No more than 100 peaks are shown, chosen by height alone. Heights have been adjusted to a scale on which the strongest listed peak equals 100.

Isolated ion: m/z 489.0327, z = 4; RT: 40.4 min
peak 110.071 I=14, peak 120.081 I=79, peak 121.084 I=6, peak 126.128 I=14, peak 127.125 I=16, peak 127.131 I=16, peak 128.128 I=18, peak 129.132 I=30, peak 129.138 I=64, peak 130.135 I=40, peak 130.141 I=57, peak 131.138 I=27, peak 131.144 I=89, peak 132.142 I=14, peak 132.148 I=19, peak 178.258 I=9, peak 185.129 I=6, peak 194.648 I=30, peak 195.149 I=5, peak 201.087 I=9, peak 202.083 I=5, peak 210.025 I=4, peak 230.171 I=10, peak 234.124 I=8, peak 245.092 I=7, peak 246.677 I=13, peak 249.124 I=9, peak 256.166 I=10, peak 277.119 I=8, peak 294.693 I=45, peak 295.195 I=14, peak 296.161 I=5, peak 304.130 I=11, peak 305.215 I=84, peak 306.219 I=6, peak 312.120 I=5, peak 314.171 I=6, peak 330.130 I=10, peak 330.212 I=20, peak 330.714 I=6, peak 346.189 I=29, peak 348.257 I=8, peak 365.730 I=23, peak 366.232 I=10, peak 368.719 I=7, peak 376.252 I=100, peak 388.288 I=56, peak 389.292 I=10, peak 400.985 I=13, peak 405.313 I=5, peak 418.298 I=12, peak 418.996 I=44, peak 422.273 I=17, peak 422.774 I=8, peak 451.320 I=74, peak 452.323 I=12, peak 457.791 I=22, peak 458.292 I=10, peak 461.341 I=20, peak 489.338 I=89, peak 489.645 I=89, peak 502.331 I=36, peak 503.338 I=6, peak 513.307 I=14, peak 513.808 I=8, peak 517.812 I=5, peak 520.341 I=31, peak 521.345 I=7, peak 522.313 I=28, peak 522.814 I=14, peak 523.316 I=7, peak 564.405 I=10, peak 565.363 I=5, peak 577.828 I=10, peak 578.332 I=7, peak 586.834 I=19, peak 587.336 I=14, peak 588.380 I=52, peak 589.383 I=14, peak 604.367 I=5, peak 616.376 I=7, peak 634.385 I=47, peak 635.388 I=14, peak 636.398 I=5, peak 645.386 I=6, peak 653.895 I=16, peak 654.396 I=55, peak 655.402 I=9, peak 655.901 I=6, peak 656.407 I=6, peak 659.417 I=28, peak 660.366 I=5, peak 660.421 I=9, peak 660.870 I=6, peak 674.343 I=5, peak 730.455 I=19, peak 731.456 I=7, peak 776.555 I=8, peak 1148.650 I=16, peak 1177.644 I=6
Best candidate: K[TMTpro]SNFEEALAAHK[TMTpro]
ID confidence: 99%
Modifications: a TMTpro tag on K1 and a TMTpro tag on K12 | Formula: C75[13C]14H143N19[15N]4O25 | Protein match: Protein disulfide-isomerase (P4hb, P09103) | Position in protein: 33-44 | Order not fixed by the main ion series: K1-S2
Assignments: 451.320 -> y(1) +K[TMTpro], 588.380 -> y(2) +H, 294.693 -> y(2)^2, 659.417 -> y(3) +A, 330.212 -> y(3)^2, 730.455 -> y(4) +A, 365.730 -> y(4)^2, 422.273 -> y(5)^2 +L, 457.791 -> y(6)^2 +A, 522.313 -> y(7)^2 +E, 586.834 -> y(8)^2 +E, 660.366 -> y(9)^2 +F, 520.341 -> b(2) +K[TMTpro]S, 634.385 -> b(3) +N, 513.307 -> y(7)-H2O^2, 577.828 -> y(8)-H2O^2, 502.331 -> b(2)-H2O, 616.376 -> b(3)-H2O, 405.313 -> a(1), 185.129 -> internal AL, 201.087 -> internal EA, 202.083 -> internal SN, 249.124 -> internal FE-CO, 256.166 -> internal ALA, 277.119 -> internal FE, 296.161 -> internal EAL-H2O, 312.120 -> internal EEA-H2O, 314.171 -> internal EAL, 330.130 -> internal EEA, 110.071 -> immonium H, 120.081 -> immonium F, 305.215 -> intact tag, 126.128 -> reporter, 127.125 -> reporter, 127.131 -> reporter, 128.128 -> reporter, 129.132 -> reporter, 129.138 -> reporter, 130.135 -> reporter, 130.141 -> reporter, 131.138 -> reporter, 131.144 -> reporter, 132.142 -> reporter, 132.148 -> reporter, 121.084 -> immonium F+i, 295.195 -> y(2)^2+i, 306.219 -> intact tag+i, 330.714 -> y(3)^2+i, 366.232 -> y(4)^2+i, 422.774 -> y(5)^2+i, 452.323 -> y(1)+i, 458.292 -> y(6)^2+i, 503.338 -> b(2)-H2O+i, 513.808 -> y(7)-H2O^2+i, 521.345 -> b(2)+i, 522.814 -> y(7)^2+i, 523.316 -> y(7)^2+2i, 578.332 -> y(8)-H2O^2+i, 587.336 -> y(8)^2+i, 589.383 -> y(2)+i, 635.388 -> b(3)+i, 660.421 -> y(3)+i, 660.870 -> y(9)^2+i, 731.456 -> y(4)+i

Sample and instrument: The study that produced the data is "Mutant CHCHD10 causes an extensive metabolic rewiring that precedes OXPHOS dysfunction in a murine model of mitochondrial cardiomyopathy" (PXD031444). Sample origin: Mus musculus. Experimental condition: material: heart. The protease here was trypsin. Spectra from Orbitrap Fusion Lumos, fragmentation method HCD.